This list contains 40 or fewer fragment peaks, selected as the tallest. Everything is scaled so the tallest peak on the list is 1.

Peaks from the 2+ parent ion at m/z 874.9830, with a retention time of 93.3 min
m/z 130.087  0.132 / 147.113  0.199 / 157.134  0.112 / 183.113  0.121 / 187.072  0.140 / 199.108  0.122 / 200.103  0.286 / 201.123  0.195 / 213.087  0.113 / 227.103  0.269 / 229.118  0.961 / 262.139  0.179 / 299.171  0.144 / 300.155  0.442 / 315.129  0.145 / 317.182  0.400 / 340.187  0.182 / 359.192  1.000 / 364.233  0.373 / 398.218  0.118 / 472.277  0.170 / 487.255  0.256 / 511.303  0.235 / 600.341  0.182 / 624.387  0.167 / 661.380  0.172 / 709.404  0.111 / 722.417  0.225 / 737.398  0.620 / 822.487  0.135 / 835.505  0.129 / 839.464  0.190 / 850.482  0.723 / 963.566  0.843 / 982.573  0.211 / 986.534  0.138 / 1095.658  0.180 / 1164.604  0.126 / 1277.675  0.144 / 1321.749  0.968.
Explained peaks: 147.113 is y1 | 262.139 is y2 | 359.192 is y3 | 472.277 is y4 | 722.417 is y6 | 835.505 is y7 | 982.573 is y8 | 1095.658 is y9 | 1321.749 is y11 | 661.380 is y11++ | 229.118 is b2 | 300.155 is b3 | 1164.604 is b10 | 130.087 is y1-NH3 | 201.123 is a2 | 187.072 is int. DA | 199.108 is int. PE-CO | 200.103 is int. AQ | 213.087 is int. PD | 227.103 is int. PE | 315.129 is int. DAQ | 340.187 is int. PEL | 364.233 is int. IHI | 398.218 is int. FIH | 487.255 is int. PELF | 511.303 is int. LFIH | 600.341 is int. PELFI | 737.398 is int. PELFIH
Best match: LDAQPELFIHIIPDK, probability 99%
Chemical formula: C82H129N19O23 | Precursor error: +0.3 ppm | Bond coverage: 12 of 14

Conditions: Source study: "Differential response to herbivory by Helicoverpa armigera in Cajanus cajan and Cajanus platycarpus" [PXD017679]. Source species: Cajanus cajan. Conditions of this sample: material: leaf. Enzyme used for proteolysis: trypsin. The mass spectrometer used for acquisition was Q Exactive HF.